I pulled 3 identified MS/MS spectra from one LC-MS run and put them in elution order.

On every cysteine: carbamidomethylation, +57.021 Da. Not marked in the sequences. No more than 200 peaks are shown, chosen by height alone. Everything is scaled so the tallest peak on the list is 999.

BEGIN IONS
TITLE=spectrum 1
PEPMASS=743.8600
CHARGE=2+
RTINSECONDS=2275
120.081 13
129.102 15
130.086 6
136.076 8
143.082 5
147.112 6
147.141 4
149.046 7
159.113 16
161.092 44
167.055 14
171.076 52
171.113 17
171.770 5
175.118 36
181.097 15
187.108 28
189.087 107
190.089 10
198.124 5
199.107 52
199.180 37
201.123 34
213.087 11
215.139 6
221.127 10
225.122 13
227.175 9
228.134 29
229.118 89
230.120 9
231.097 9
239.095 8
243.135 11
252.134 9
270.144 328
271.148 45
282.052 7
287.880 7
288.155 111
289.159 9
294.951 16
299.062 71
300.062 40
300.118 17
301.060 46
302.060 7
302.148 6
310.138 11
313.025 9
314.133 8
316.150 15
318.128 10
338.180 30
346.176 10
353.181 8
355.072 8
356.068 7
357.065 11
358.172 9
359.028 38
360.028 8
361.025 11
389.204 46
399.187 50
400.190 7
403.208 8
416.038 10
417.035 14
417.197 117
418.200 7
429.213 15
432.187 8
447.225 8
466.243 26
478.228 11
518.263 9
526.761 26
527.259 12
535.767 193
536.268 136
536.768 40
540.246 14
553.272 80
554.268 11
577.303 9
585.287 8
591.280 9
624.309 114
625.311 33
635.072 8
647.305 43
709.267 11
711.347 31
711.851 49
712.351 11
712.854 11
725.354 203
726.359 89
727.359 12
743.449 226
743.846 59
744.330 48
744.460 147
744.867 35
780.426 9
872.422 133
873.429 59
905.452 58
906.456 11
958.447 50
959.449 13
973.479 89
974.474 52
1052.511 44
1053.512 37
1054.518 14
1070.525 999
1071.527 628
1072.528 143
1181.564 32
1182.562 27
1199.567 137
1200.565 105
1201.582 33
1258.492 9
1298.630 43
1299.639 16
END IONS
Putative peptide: TSVQ[Deamidated]PTFTASQYR - 0.99
PTMs: deamidation on Q4 | Molecular formula: C65H99N17O23 | Monoisotopic mass: 1485.7100 Da | Protein's organism: Homo sapiens | Residues the ladder does not order: T1-S2
Matched peaks:
- y1+, 175.118
- y2+, 338.180
- y3+, 466.243
- y4+, 553.272
- y5+, 624.309
- y6+, 725.354
- y7+, 872.422
- y8+, 973.479
- y9+, 1070.525
- y9++, 535.767
- y10+, 1199.567
- y11+, 1298.630
- b2+, 189.087
- b3+, 288.155
- b4+, 417.197
- y9-H2O+, 1052.511
- y9-H2O++, 526.761
- y10-H2O+, 1181.564
- y10-H2O++, 591.280
- b2-H2O+, 171.076
- b3-H2O+, 270.144
- b4-H2O+, 399.187
- a2+, 161.092
- a4+, 389.204
- internal SV-CO, 159.113
- internal PT-CO, 171.113
- internal PT-H2O, 181.097
- internal SV, 187.108
- internal PT, 199.107
- internal VQ[Deamidated]-CO, 201.123
- internal VQ[Deamidated], 229.118
- internal SVQ[Deamidated], 316.150
- internal PTF, 346.176
- internal PTFT, 447.225
- internal PTFTA, 518.263
- imm(F), 120.081
- imm(Y), 136.076
- b2+ isotope, 190.089
- internal VQ[Deamidated] isotope, 230.120
- b3-H2O+ isotope, 271.148
- b3+ isotope, 289.159
- b4-H2O+ isotope, 400.190
- b4+ isotope, 418.200
- y9-H2O++ isotope, 527.259
- y9++ isotope, 536.268
- y9++ 2nd isotope, 536.768
- y5+ isotope, 625.311
- y6+ isotope, 726.359
- y6+ 2nd isotope, 727.359
- y7+ isotope, 873.429
- y8+ isotope, 974.474
- y9-H2O+ isotope, 1053.512
- y9-H2O+ 2nd isotope, 1054.518
- y9+ isotope, 1071.527
- y9+ 2nd isotope, 1072.528
- y10-H2O+ isotope, 1182.562
- y10+ isotope, 1200.565
- y11+ isotope, 1299.639

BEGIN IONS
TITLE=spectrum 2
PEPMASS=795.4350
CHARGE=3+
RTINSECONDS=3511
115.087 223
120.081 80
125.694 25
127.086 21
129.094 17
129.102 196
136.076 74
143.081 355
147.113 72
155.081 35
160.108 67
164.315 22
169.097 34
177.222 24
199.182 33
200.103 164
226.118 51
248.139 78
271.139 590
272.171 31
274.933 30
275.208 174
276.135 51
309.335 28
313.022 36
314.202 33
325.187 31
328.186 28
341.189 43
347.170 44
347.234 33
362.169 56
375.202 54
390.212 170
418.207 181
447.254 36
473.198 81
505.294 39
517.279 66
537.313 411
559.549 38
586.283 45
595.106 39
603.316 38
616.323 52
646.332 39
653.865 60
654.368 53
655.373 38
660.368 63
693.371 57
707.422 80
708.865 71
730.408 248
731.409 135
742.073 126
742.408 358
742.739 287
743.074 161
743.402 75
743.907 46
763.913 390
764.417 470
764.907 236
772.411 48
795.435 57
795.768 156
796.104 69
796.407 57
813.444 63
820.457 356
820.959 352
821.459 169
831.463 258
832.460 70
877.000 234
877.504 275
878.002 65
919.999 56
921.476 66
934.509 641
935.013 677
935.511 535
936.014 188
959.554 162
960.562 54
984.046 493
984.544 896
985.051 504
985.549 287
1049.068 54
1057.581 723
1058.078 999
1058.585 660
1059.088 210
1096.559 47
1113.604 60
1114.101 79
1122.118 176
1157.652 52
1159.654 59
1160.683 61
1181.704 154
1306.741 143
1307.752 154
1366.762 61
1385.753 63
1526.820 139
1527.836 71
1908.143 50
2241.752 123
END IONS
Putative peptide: AAQFVDLLGYFSLKTPQTEKK - 0.99
PTMs: none | Molecular formula: C111H174N26O32 | Monoisotopic mass: 2383.2787 Da | Protein's organism: Homo sapiens | Residues the ladder does not order: G9-Y10, S12-L13, P16-Q17, T18-E19
Matched peaks:
- y1+, 147.113
- y2+, 275.208
- y4+, 505.294
- y6+, 730.408
- y7+, 831.463
- y8+, 959.554
- y10+, 1159.654
- y11+, 1306.741
- y11++, 653.865
- y13+, 1526.820
- y13++, 763.913
- y14++, 820.457
- y15++, 877.000
- y16++, 934.509
- y17++, 984.046
- y18++, 1057.581
- b2+, 143.081
- b3+, 271.139
- b4+, 418.207
- b5+, 517.279
- y1-H2O+, 129.102
- y5-NH3+, 616.323
- y7-H2O+, 813.444
- y18-NH3++, 1049.068
- a2+, 115.087
- a4+, 390.212
- precursor+++, 795.435
- internal AQ, 200.103
- internal PQ, 226.118
- internal QF-CO, 248.139
- internal QF, 276.135
- internal VDL, 328.186
- internal AQF, 347.170
- internal FVD, 362.169
- internal QFV, 375.202
- imm(F), 120.081
- imm(Y), 136.076
- y11++ isotope, 654.368
- y6+ isotope, 731.409
- y13++ isotope, 764.417
- precursor+++ isotope, 795.768
- precursor+++ 2nd isotope, 796.104
- y14++ isotope, 820.959
- y14++ 2nd isotope, 821.459
- y7+ isotope, 832.460
- y15++ isotope, 877.504
- y15++ 2nd isotope, 878.002
- y16++ isotope, 935.013
- y16++ 2nd isotope, 935.511
- y16++ 3rd isotope, 936.014
- y8+ isotope, 960.562
- y17++ isotope, 984.544
- y17++ 2nd isotope, 985.051
- y17++ 3rd isotope, 985.549
- y18++ isotope, 1058.078
- y18++ 2nd isotope, 1058.585
- y18++ 3rd isotope, 1059.088
- y11+ isotope, 1307.752
- y13+ isotope, 1527.836

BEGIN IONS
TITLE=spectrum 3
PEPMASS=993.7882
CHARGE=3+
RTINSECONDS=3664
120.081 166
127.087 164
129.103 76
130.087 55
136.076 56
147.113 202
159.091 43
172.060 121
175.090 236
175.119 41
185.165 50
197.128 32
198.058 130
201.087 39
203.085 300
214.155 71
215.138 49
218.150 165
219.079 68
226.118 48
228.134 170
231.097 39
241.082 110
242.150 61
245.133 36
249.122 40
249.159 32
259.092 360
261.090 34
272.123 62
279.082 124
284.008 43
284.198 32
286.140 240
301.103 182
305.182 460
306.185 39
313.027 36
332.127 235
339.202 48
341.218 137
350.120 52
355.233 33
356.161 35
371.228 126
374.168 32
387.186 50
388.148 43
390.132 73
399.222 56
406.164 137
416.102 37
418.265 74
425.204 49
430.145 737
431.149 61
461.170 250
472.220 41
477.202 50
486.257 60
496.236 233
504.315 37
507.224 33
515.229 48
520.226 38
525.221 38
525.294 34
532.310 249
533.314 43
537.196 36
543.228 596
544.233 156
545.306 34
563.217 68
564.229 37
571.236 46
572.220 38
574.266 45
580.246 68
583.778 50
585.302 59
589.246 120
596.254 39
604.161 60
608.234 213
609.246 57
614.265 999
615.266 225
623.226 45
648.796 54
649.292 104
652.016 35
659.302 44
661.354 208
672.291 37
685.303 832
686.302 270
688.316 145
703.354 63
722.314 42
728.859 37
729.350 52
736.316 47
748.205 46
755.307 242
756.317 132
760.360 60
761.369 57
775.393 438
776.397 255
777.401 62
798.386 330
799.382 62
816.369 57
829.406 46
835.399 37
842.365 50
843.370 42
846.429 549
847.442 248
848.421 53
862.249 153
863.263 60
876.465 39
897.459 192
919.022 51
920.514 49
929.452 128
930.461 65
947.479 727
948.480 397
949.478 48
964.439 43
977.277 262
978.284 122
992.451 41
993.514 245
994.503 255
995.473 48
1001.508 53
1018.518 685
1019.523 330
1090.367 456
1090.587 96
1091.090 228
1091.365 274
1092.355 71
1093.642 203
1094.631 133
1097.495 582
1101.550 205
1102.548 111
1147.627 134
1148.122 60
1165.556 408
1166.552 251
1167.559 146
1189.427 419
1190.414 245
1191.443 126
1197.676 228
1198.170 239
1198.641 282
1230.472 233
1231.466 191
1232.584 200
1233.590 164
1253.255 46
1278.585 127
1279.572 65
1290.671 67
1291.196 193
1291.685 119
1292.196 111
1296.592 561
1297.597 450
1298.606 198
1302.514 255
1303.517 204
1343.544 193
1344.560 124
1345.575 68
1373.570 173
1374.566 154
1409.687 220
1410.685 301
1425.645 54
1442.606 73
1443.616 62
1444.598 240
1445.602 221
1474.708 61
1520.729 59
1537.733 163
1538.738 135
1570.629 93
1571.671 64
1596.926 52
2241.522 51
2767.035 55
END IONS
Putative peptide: AMEEFFSDSGELVQIMM[Oxidation]ATANENLSAK - 0.98
PTMs: oxidation on M17 | Molecular formula: C126H199N31O46S3 | Monoisotopic mass: 2978.3348 Da | Protein's organism: Homo sapiens | Residues the ladder does not order: A1-M2, S7-E11
Matched peaks:
- y1+, 147.113
- y2+, 218.150
- y3+, 305.182
- y4+, 418.265
- y5+, 532.310
- y6+, 661.354
- y7+, 775.393
- y8+, 846.429
- y9+, 947.479
- y10+, 1018.518
- y11+, 1165.556
- y12+, 1296.592
- y12++, 648.796
- y13+, 1409.687
- y14+, 1537.733
- b2+, 203.085
- b3+, 332.127
- b4+, 461.170
- b5+, 608.234
- b6+, 755.307
- b11+, 1230.472
- b12+, 1343.544
- b13+, 1442.606
- y1-H2O+, 129.103
- y1-NH3+, 130.087
- y8-NH3+, 829.406
- y11-CH4SO+, 1101.550
- y12-H2O+, 1278.585
- y12-NH3+, 1279.572
- y14-H2O++, 760.360
- a2+, 175.090
- a5+, 580.246
- internal LVQ, 341.218
- internal MM[Oxidation]A, 350.120
- internal SGEL, 387.186
- internal EEF-H2O, 388.148
- internal MEE, 390.132
- internal GELV, 399.222
- internal EEF, 406.164
- internal QIMM[Oxidation], 520.226
- imm(F), 120.081
- y3+ isotope, 306.185
- y5+ isotope, 533.314
- b6+ isotope, 756.317
- y7+ isotope, 776.397
- y7+ 2nd isotope, 777.401
- y9+ isotope, 948.480
- y9+ 2nd isotope, 949.478
- y10+ isotope, 1019.523
- y11-CH4SO+ isotope, 1102.548
- y11+ isotope, 1166.552
- y11+ 2nd isotope, 1167.559
- b11+ isotope, 1231.466
- y12+ isotope, 1297.597
- y12+ 2nd isotope, 1298.606
- y13+ isotope, 1410.685
- b13+ isotope, 1443.616
- y14+ isotope, 1538.738

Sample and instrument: Sample species: Homo sapiens. The sample was digested using trypsin. Fragmented by HCD.